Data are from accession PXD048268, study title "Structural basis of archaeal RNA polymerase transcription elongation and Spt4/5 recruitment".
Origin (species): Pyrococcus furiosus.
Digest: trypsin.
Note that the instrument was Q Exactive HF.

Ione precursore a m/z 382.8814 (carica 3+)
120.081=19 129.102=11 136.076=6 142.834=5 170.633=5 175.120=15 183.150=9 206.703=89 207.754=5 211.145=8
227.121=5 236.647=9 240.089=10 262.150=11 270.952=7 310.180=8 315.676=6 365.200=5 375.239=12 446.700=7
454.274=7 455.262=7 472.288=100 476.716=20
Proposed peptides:
- QKLM(ox)SAPLSR (prob. 99%)
Chemical formula: C48H87N15O15S
Explained intensity: 53%
Cleavages seen: 5 of 9
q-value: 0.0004
Protein match: Large ribosomal subunit protein uL24 (rpl24, Q8U010)
Protein positions: 24-33
Protein's organism: Pyrococcus furiosus
Measured neutral mass: 1145.622 Da
Residues whose order the peaks leave open: Q1-M4, S5-A6
Annotated peaks:
- b2-H2O++, 120.081
- y1, 175.120
- int. PL-CO, 183.150
- int. PL, 211.145
- y4++, 236.647
- y2, 262.150
- y6++, 315.676
- y3, 375.239
- y4-H2O, 454.274
- y4-NH3, 455.262
- y4, 472.288